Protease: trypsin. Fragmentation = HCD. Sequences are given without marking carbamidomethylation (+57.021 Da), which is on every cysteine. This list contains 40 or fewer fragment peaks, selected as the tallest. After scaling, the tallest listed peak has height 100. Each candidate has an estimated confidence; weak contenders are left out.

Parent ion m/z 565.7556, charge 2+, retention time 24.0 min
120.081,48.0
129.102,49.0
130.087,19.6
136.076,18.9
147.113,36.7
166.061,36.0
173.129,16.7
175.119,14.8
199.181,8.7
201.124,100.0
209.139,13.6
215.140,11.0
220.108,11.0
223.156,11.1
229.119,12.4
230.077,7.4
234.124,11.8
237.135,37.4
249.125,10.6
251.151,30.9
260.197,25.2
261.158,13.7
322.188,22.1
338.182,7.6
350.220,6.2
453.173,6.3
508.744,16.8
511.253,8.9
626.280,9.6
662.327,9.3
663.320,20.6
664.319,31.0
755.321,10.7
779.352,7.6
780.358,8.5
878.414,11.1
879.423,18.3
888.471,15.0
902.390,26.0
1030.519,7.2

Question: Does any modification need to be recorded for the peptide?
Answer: No, nothing to report.

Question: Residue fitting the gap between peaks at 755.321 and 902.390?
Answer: Difference 147.069, in line with phenylalanine (F) (residue mass 147.068).

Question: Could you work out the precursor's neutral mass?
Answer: 1129.497 Da. Working: subtract the proton mass 1.00728 from the m/z, then multiply by 2.

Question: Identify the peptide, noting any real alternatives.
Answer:
1. DIFEDSYNK (99%)

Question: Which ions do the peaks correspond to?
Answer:
- 147.113: y1
- 261.158: y2
- 511.253: y4
- 626.280: y5
- 755.321: y6
- 902.390: y7
- 229.119: b2
- 129.102: y1-H2O
- 130.087: y1-NH3
- 201.124: a2
- 120.081: Imm-F
- 136.076: Imm-Y